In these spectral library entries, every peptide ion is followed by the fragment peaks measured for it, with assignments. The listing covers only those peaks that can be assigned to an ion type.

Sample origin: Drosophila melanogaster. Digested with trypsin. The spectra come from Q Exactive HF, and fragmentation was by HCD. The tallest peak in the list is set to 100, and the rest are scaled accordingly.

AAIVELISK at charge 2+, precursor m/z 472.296
72.081	32	Imm-V
84.045	13	Imm-E-H2O
84.081	18	Imm-K-NH3
86.097	100	Imm-L/I
115.087	19	a2+
129.102	16	y1-H2O+
130.086	10	y1-NH3+
143.082	10	b2+
147.112	16	y1+
185.164	10	int. IV-CO
201.123	14	int. IS
213.159	5	int. IV
229.118	15	int. VE
234.144	11	y2+
256.165	4	b3+
342.202	10	int. IVE
347.228	3	y3+
455.289	4	int. IVEL
589.355	14	y5+
688.429	17	y6+
Chance of being right: 99%